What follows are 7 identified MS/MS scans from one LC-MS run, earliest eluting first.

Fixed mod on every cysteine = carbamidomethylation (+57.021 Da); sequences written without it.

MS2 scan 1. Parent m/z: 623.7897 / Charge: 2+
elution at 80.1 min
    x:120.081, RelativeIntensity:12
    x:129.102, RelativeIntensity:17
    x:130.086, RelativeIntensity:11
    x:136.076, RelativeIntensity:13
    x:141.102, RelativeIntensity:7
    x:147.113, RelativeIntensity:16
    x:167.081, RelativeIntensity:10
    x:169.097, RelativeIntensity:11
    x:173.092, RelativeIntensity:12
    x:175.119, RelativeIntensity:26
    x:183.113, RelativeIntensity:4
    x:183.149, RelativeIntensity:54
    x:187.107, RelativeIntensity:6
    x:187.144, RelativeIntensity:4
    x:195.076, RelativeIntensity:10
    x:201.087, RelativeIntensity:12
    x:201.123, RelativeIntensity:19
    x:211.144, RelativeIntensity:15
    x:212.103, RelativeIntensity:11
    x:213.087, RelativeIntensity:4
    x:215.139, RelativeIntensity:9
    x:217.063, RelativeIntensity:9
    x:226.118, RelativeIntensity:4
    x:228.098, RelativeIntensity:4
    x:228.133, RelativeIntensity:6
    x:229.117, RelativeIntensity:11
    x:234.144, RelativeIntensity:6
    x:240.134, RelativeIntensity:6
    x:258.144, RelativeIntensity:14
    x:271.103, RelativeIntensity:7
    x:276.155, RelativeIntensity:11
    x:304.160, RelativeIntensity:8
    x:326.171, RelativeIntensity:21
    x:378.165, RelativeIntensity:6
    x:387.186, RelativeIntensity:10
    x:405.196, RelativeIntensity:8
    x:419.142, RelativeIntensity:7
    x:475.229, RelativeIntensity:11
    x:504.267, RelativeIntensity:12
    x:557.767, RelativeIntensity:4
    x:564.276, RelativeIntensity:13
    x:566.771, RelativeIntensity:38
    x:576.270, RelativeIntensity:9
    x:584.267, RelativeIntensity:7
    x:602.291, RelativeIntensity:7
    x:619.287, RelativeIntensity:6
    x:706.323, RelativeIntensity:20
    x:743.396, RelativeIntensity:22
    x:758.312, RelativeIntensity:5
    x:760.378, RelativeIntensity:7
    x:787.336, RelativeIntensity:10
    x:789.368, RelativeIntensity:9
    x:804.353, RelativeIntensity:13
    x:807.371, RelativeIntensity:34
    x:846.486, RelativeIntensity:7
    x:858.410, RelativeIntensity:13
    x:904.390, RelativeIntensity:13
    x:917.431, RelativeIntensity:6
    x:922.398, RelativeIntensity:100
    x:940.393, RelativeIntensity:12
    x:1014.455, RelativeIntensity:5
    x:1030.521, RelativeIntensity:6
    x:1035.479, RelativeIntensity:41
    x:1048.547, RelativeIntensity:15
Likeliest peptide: (+43.01)-APIDTSDVEEK [0.99]
Peak identities: 129.102 y1-H2O+, 130.086 y1-NH3+, 147.113 y1+, 183.149 int(PI-CO), 201.123 int(ID-CO), 211.144 int(PI), 212.103 b2+, 229.117 int(ID), 258.144 y2-H2O+, 276.155 y2+, 326.171 int(PID), 387.186 y3-H2O+, 405.196 y3+, 419.142 int(DTSD), 504.267 y4+, 557.767 y10-H2O++, 566.771 y10++, 619.287 y5+, 706.323 y6+, 789.368 y7-H2O+, 807.371 y7+, 904.390 y8-H2O+, 922.398 y8+, 1035.479 y9+

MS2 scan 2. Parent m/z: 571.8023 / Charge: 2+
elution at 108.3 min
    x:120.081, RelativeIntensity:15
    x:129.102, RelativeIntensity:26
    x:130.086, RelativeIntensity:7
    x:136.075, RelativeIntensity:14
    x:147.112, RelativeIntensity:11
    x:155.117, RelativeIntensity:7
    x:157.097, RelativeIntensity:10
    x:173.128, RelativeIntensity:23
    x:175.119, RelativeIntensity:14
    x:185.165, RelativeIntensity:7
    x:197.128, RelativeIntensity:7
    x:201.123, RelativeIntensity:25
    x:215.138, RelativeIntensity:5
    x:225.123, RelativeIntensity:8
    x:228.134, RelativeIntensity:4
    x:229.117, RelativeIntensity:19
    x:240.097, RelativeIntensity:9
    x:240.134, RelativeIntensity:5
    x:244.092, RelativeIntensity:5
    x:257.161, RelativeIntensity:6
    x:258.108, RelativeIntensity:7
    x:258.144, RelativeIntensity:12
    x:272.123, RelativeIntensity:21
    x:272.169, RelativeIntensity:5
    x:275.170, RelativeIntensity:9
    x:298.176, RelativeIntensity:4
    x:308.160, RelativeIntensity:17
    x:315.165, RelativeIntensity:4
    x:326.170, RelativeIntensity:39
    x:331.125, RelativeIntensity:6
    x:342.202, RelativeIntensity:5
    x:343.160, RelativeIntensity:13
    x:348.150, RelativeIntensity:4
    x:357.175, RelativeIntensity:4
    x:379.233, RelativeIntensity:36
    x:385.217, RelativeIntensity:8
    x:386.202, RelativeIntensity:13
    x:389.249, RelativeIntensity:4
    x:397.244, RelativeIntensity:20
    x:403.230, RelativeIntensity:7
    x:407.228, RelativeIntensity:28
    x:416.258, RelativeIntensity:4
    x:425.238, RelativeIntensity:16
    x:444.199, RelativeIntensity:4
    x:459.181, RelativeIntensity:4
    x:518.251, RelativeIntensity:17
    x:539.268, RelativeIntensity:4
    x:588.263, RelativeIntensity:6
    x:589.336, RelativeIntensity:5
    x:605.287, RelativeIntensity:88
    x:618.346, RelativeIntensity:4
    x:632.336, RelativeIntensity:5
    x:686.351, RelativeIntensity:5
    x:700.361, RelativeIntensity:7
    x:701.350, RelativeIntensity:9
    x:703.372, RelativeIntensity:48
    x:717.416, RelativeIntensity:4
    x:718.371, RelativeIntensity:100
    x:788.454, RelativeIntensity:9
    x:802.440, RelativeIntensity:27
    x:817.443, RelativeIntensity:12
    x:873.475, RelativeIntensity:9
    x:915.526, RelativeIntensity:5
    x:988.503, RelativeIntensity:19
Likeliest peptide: (-17.03)-QLTVLSDQQK [0.99]
Peak identities: 129.102 y1-H2O+, 130.086 y1-NH3+, 147.112 y1+, 173.128 int(TV-CO), 197.128 a2+, 201.123 int(TV), 215.138 int(LT), 225.123 b2+, 244.092 int(DQ), 257.161 y2-H2O+, 258.144 y2-NH3+, 275.170 y2+, 298.176 a3+, 308.160 b3-H2O+, 326.170 b3+, 331.125 int(SDQ), 385.217 y3-H2O+, 386.202 y3-NH3+, 397.244 a4+, 403.230 y3+, 407.228 b4-H2O+, 425.238 b4+, 459.181 int(SDQQ), 518.251 y4+, 588.263 y5-NH3+, 605.287 y5+, 700.361 y6-H2O+, 701.350 y6-NH3+, 718.371 y6+, 817.443 y7+

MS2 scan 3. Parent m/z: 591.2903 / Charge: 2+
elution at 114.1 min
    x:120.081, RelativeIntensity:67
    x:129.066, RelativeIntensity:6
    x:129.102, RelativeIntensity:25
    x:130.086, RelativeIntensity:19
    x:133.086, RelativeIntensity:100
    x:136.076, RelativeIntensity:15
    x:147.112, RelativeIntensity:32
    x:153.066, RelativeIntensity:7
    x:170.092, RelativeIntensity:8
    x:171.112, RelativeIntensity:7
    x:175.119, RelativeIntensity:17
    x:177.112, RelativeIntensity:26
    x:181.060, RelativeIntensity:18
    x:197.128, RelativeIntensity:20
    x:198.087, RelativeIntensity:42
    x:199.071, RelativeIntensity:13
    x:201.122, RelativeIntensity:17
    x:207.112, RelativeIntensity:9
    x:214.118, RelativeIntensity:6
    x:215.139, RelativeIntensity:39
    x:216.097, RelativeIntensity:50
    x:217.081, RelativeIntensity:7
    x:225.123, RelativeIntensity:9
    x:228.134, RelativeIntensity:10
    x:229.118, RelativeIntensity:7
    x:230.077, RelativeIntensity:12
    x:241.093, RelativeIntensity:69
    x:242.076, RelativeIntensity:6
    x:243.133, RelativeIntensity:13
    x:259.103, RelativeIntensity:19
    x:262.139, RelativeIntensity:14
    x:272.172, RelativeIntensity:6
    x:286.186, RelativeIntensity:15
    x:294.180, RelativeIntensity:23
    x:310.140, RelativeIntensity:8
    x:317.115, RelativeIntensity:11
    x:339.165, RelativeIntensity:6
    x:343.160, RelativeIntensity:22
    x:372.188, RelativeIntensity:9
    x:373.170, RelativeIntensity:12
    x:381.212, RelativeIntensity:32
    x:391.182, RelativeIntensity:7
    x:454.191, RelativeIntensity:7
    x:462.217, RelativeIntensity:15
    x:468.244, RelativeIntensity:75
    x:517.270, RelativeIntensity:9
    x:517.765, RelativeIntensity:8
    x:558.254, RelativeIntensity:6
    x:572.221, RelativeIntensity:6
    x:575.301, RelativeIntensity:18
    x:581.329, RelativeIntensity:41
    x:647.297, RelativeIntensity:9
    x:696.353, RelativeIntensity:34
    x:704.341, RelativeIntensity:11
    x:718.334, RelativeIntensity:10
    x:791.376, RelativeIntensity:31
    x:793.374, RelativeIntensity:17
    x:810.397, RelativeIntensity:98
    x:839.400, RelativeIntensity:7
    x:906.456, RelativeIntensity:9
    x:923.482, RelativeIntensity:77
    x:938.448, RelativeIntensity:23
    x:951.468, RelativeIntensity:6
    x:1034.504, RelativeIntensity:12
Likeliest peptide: (+43.01)-SQLNDISSFK [0.99]
Peak identities: 120.081 F immonium, 129.102 y1-H2O+, 130.086 y1-NH3+, 147.112 y1+, 201.122 int(IS), 228.134 int(LN), 229.118 int(DI), 230.077 int(ND), 241.093 b2-H2O+, 242.076 b2-NH3+, 259.103 b2+, 294.180 y2+, 343.160 int(LND), 372.188 b3+, 381.212 y3+, 468.244 y4+, 517.270 y9-H2O++, 517.765 y9-NH3++, 581.329 y5+, 696.353 y6+, 793.374 y7-NH3+, 810.397 y7+, 906.456 y8-NH3+, 923.482 y8+, 1034.504 y9-NH3+

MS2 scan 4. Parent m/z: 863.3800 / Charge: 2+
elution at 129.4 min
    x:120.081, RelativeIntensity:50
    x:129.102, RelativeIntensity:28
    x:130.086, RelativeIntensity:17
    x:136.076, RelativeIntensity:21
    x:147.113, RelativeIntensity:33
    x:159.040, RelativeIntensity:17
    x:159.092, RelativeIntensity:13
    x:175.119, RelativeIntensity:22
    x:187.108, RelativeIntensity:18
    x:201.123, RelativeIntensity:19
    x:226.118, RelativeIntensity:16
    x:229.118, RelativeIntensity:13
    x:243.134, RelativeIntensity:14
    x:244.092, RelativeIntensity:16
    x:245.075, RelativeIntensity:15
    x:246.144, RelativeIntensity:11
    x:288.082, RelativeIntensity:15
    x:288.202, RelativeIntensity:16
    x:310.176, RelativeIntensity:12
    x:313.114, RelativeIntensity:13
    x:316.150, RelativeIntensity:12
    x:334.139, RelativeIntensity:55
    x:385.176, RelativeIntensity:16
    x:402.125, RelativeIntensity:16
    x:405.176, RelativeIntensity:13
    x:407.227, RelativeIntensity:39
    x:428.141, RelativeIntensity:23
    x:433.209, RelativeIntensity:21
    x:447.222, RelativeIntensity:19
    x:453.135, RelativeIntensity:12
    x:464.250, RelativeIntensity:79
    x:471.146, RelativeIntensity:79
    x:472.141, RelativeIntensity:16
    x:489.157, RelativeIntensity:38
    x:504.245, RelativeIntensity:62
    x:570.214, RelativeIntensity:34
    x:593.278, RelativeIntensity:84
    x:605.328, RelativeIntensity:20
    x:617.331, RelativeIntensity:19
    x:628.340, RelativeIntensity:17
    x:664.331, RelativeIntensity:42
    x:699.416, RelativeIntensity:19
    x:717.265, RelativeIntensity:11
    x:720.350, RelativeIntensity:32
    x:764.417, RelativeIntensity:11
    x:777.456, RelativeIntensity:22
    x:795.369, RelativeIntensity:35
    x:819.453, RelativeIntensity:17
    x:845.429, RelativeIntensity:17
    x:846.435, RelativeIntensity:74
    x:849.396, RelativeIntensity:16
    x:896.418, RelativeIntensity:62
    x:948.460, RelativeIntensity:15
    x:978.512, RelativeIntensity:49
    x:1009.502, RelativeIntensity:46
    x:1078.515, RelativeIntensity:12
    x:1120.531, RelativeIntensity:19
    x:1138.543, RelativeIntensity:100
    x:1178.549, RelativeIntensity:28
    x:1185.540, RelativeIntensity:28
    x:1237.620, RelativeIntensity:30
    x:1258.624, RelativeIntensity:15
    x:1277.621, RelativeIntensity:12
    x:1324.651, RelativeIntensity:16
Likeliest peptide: (+43.01)-DENSVELTMAEGPYK [0.99]
Peak identities: 129.102 y1-H2O+, 130.086 y1-NH3+, 136.076 Y immonium, 147.113 y1+, 159.040 b1+, 187.108 int(SV), 201.123 int(VE-CO), 229.118 int(VE), 243.134 int(EL), 244.092 int(EN), 288.082 b2+, 310.176 y2+, 316.150 int(SVE), 402.125 b3+, 407.227 y3+, 447.222 y4-NH3+, 464.250 y4+, 471.146 b4-H2O+, 489.157 b4+, 570.214 b5-H2O+, 664.331 y6+, 717.265 b6+, 795.369 y7+, 896.418 y8+, 1009.502 y9+, 1120.531 y10-H2O+, 1138.543 y10+, 1237.620 y11+, 1324.651 y12+

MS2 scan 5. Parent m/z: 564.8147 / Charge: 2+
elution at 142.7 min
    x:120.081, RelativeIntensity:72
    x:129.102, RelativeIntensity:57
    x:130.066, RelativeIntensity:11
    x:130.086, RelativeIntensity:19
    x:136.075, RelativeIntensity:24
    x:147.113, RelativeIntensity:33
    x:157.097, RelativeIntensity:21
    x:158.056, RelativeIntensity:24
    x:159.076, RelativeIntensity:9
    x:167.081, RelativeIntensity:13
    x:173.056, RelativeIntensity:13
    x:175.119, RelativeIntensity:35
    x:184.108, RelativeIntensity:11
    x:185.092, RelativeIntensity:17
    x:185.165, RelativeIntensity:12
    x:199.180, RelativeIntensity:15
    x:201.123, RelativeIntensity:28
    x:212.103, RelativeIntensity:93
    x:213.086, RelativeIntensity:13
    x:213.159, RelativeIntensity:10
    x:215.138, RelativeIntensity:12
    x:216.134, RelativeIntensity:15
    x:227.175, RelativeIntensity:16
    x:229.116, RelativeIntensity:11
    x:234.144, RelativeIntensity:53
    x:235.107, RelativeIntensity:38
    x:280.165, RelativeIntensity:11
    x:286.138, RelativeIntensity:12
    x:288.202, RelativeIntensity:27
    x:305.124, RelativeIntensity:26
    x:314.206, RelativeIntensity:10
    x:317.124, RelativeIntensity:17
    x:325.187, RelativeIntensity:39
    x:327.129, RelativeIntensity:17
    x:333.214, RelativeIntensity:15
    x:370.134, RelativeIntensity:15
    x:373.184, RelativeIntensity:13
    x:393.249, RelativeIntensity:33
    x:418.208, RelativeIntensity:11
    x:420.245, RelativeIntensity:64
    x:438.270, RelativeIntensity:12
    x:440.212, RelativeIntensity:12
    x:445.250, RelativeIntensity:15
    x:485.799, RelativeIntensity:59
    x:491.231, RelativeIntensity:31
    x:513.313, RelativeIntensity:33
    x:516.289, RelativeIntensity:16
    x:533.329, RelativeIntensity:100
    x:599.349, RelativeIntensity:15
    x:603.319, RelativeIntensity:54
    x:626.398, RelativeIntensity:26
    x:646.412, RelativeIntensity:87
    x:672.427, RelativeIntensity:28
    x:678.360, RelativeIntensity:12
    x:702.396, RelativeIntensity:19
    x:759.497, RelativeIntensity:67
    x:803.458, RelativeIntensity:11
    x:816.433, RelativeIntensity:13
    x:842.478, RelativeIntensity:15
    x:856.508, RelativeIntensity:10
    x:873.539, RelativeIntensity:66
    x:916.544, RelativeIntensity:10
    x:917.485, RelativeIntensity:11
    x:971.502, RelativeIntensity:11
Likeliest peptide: (+43.01)-DPNLLLSVSK [0.99]
Peak identities: 129.102 y1-H2O+, 130.086 y1-NH3+, 147.113 y1+, 216.134 y2-H2O+, 234.144 y2+, 314.206 int(LLS), 325.187 int(PNL), 333.214 y3+, 370.134 b3+, 420.245 y4+, 438.270 int(PNLL), 485.799 y9++, 533.329 y5+, 646.412 y6+, 759.497 y7+, 856.508 y8-NH3+, 873.539 y8+

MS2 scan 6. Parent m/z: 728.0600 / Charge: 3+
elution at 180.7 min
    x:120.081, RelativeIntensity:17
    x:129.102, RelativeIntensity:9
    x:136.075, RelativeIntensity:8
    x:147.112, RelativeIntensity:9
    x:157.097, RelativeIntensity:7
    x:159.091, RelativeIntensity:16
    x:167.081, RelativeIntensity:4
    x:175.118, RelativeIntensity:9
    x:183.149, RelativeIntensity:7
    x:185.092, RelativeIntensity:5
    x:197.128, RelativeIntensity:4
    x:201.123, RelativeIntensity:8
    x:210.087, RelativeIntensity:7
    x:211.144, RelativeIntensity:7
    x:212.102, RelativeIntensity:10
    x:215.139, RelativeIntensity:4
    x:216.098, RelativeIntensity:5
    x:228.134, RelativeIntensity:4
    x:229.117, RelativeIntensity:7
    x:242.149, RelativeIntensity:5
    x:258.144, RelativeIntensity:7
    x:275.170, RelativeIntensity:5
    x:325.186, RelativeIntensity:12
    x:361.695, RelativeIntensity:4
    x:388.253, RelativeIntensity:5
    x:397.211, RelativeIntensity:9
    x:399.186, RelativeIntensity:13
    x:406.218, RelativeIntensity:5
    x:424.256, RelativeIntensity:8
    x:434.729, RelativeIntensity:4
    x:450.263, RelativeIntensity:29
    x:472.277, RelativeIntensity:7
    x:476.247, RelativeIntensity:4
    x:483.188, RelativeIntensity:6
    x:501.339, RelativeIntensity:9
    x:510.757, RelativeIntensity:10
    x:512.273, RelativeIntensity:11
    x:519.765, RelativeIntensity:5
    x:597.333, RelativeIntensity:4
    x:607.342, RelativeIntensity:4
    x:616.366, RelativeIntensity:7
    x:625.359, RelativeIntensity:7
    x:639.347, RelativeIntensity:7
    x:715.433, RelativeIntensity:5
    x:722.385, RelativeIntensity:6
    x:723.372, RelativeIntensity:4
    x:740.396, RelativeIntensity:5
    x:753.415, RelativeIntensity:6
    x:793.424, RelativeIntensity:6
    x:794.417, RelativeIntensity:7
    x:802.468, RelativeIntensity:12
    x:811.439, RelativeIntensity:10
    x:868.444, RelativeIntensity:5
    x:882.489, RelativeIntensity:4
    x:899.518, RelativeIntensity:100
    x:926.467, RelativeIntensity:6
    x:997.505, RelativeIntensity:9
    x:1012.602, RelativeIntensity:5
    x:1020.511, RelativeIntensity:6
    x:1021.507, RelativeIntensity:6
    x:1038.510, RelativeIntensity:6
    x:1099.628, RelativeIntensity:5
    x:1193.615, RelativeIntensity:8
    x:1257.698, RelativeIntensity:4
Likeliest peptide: (+43.01)-APLNVTNTAGTSLPSVDLLQK [0.98]
Peak identities: 129.102 y1-H2O+, 147.112 y1+, 157.097 int(PS-CO), 167.081 int(PS-H2O), 183.149 int(PL-CO), 185.092 int(PS), 201.123 int(VT), 211.144 int(PL), 212.102 b2+, 216.098 int(TN), 228.134 int(LN), 229.117 int(DL), 242.149 int(LQ), 258.144 y2-NH3+, 275.170 y2+, 325.186 b3+, 388.253 y3+, 399.186 int(PSVD), 424.256 int(PLNV), 450.263 y8++, 501.339 y4+, 512.273 int(PSVDL), 616.366 y5+, 639.347 b6+, 715.433 y6+, 722.385 prec-NH3+++, 802.468 y7+, 882.489 y8-NH3+, 899.518 y8+, 1012.602 y9+, 1099.628 y10+, 1257.698 y12+

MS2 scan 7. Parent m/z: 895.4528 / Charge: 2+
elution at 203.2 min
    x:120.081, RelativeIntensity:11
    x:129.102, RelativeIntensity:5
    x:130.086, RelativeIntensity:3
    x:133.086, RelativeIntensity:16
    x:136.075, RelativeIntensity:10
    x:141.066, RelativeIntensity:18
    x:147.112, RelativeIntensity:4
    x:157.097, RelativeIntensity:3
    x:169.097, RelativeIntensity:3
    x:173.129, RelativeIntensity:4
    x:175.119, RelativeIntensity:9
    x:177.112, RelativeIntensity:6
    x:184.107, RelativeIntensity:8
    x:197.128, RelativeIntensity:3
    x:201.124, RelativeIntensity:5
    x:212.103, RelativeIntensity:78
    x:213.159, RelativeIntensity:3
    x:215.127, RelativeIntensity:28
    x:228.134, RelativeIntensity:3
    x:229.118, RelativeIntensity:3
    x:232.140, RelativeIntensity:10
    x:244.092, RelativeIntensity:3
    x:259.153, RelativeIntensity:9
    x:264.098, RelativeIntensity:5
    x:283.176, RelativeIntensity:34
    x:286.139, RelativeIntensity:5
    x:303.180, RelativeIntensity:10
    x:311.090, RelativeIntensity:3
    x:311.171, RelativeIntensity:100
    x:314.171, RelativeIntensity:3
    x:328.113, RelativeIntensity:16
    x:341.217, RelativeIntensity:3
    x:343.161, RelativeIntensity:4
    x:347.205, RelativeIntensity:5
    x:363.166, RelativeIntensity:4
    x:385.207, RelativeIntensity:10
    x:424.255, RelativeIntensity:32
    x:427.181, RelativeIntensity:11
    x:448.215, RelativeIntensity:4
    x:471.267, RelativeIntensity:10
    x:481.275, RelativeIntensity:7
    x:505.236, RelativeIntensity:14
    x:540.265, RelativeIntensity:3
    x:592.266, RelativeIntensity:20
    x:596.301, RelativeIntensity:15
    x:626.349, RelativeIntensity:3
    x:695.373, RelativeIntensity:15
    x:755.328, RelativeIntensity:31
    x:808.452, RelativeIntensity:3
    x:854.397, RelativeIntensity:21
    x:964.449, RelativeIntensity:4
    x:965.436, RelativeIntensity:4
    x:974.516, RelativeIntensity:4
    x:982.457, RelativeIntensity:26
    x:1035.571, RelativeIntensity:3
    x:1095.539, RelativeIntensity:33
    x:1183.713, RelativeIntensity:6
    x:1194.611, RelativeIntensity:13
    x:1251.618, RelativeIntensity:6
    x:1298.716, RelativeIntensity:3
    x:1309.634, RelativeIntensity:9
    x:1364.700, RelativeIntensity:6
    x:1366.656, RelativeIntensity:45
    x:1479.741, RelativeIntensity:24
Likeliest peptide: (+43.01)-PAVIGDVLQVYSGSEGR [0.99]
Peak identities: 136.075 Y immonium, 141.066 b1+, 175.119 y1+, 184.107 a2+, 212.103 b2+, 213.159 int(VI), 228.134 int(QV), 232.140 y2+, 283.176 a3+, 286.139 int(IGD), 311.171 b3+, 341.217 int(VLQ), 385.207 int(VIGD), 424.255 b4+, 448.215 y4+, 481.275 b5+, 505.236 y5+, 592.266 y6+, 596.301 b6+, 695.373 b7+, 755.328 y7+, 808.452 b8+, 854.397 y8+, 964.449 y9-H2O+, 965.436 y9-NH3+, 982.457 y9+, 1035.571 b10+, 1095.539 y10+, 1194.611 y11+, 1309.634 y12+, 1366.656 y13+, 1479.741 y14+

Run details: Origin (species): Homo sapiens. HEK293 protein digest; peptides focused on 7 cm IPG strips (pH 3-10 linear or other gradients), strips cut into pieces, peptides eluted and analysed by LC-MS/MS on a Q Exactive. Recorded for this sample: run type: fraction series; strain: HEK293; material: cells; dose: 250 µg peptide; fraction: 01. The digesting enzyme was trypsin. Ions fragmented via HCD.